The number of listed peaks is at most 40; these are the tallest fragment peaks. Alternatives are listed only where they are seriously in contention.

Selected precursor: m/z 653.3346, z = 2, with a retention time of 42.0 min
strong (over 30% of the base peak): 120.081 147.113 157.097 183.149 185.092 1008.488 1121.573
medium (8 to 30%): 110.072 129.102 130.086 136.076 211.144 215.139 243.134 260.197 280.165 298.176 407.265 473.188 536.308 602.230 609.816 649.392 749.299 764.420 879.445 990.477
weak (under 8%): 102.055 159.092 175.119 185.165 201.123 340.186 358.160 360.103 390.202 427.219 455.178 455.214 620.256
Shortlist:
#1 SPIEDDIQ(deam)FIK (99%)
PTMs: deamidation on Q8
Theoretical neutral mass: 1304.6500 Da
Error: +3.6 ppm
Matched intensity: 88%
Bonds covered: 10 of 10
Protein: Aminotransferase (Cthe_0580, A3DCY7)
Position in protein: 337-347
Species: Acetivibrio thermocellus
Order not shown by the fragments: none
Ion assignments: imm E 102.055, imm F 120.081, y1-H2O 129.102, y1-NH3 130.086, y1 147.113, a2 157.097, int PI-CO 183.149, b2 185.092, int PI 211.144, int IE-CO 215.139, int IE 243.134, y2 260.197, b3-H2O 280.165, b3 298.176, int PIE 340.186, int IED 358.160, int EDD 360.103, int IQ(deam)F 390.202, y3 407.265, b4 427.219, int PIED 455.214, int IEDD 473.188, y4 536.308, y10^2+ 609.816, y5 649.392, y6 764.420, y7 879.445, y8-H2O 990.477, y8 1008.488, y9 1121.573

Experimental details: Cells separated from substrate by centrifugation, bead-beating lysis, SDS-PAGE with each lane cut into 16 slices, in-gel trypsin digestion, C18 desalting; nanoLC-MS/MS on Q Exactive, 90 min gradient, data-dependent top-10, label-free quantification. The sample: organism: SEM1b microbial consortium (Ruminiclostridium thermocellum, Coprothermobacter proteolyticus, Methanothermobacter thermautotrophicus and others); material: cells from culture; medium: spruce cellulose medium; time: 23 h. Proteins were digested with trypsin. How were the spectra acquired? On Q Exactive, using HCD.